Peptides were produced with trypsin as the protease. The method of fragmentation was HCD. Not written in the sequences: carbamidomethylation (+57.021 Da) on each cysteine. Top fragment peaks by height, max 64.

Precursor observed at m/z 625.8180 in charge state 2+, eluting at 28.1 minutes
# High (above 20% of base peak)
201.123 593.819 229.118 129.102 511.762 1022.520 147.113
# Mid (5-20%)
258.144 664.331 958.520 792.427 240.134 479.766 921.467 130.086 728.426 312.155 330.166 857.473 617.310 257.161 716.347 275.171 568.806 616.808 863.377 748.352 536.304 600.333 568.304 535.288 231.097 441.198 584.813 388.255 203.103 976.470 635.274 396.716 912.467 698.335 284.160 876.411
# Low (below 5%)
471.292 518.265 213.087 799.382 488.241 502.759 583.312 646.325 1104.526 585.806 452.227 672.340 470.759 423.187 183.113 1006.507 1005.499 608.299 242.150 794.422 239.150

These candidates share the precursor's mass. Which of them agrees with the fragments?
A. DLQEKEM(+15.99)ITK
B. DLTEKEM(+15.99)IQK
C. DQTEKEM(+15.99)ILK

B fits best. Series b and y, matched ions: 6 for A, 17 for B and 3 for C.

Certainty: 99%
Peak assignments: y1 147.113; y2 275.171; y3 388.255; y4 535.288; y5 664.331; y6 792.427; y6++ 396.716; y7 921.467; y8 1022.520; y8++ 511.762; y9++ 568.304; b2 229.118; b3 330.166; b6 716.347; b7 863.377; b8 976.470; b9 1104.526; y1-H2O 129.102; y1-NH3 130.086; y2-H2O 257.161; y2-NH3 258.144; y4-CH4SO 471.292; y4-NH3 518.265; y5-CH4SO 600.333; y5-H2O 646.325; y6-CH4SO 728.426; y7-CH4SO 857.473; y8-CH4SO 958.520; y8-NH3 1005.499; y8-CH4SO++ 479.766; y8-H2O++ 502.759; y9-CH4SO++ 536.304; b3-H2O 312.155; b4-H2O 441.198; b6-H2O 698.335; b7-CH4SO 799.382; b7-H2O++ 423.187; b8-CH4SO 912.467; a2 201.123; precursor-CH4SO++ 593.819; precursor-H2O++ 616.808; precursor-NH3++ 617.310; int. TE-CO 203.103; int. TE-H2O 213.087; int. TE 231.097; int. IQ 242.150; y9++ M+1 568.806; y8-NH3 M+1 1006.507